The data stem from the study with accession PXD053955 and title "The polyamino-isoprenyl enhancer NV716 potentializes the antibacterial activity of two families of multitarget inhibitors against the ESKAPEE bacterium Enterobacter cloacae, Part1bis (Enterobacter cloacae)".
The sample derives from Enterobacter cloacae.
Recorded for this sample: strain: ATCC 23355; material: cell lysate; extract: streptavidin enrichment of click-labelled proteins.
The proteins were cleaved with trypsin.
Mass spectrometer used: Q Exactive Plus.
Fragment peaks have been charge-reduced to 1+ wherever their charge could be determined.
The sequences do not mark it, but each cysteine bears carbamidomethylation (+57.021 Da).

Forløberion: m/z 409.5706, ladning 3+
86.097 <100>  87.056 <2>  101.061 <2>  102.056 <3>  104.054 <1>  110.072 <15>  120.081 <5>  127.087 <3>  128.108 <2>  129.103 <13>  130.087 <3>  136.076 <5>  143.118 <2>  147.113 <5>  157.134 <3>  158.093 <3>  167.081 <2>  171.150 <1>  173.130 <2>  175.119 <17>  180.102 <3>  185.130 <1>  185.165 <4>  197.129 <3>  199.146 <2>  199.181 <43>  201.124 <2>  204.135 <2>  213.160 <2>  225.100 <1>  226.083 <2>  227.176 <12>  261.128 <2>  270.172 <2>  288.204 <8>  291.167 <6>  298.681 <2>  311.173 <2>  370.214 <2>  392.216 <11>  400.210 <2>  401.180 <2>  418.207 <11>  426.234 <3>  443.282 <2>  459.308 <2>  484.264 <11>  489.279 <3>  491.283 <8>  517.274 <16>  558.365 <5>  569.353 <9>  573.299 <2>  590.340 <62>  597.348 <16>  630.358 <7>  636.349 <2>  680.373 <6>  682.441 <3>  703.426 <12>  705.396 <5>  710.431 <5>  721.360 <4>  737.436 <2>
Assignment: RVNGGLLVQDR
Probability: 99%
Mods: none; Formula: C51H91N19O16; Neutral mass: 1225.690 Da; Order not shown by the fragments: R1-G5, Q9-D10
Peaks accounted for:
- 86.097: imm(L/I)
- 199.181: int LL-28
- 175.119: y1
- 517.274: y4
- 597.348: b6
- 227.176: int LL
- 418.207: y3
- 484.264: b5
- 569.353: a6
- 630.358: y5
- 710.431: b7
- 185.165: int LV-28
- 682.441: a7
- 158.093: y1-17
- 213.160: int LV
- 401.180: y3-17
- 87.056: imm(N)